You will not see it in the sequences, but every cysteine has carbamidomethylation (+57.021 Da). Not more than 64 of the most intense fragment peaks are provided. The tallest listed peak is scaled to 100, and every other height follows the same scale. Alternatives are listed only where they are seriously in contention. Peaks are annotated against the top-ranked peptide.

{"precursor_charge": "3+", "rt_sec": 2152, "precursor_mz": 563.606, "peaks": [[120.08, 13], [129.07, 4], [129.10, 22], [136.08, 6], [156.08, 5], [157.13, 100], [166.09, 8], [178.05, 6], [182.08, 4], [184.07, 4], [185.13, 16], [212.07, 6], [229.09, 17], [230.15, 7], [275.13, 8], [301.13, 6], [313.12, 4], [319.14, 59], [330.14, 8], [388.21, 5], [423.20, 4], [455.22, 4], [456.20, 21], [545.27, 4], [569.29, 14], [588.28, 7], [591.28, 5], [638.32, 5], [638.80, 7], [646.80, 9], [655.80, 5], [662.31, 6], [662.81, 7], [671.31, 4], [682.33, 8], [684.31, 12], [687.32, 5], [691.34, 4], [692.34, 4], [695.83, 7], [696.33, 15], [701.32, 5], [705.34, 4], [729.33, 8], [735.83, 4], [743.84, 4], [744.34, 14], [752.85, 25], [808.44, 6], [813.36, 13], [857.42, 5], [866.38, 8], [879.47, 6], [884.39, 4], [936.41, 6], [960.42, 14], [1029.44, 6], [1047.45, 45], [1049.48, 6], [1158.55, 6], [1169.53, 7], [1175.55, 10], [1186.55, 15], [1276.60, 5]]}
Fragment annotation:
y1: 182.08
y2: 319.14
y3: 456.20
y4: 569.29
y5: 684.31
y6: 813.36
y7: 960.42
y8: 1047.45
y9: 1175.55
y9^2+: 588.28
y10: 1276.60
y10^2+: 638.80
y11^2+: 695.83
y12^2+: 752.85
b2: 185.13
y2-18: 301.13
y8-18: 1029.44
y11-17^2+: 687.32
y12-18^2+: 743.84
y12-17^2+: 744.34
a2: 157.13
internal-NN: 229.09
internal-TK: 230.15
internal-HH: 275.13
internal-NNT: 330.14
internal-IHH: 388.21
Imm-F: 120.08
Imm-Y: 136.08
Match: AINNTKSFEDIHHY (99%)
Theoretical neutral mass: 1687.7954 Da
Backbone bonds with an ion: 12 of 13
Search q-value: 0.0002
Protein: GTPase KRas (KRAS, P01116)
Precursor neutral mass: 1687.796 Da
Order taken from the database: A1-I2

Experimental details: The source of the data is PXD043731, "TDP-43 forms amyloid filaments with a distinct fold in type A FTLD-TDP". The specimen is from Homo sapiens. Protein cleavage by chymotrypsin. MS instrument: Orbitrap Eclipse | fragmentation: HCD.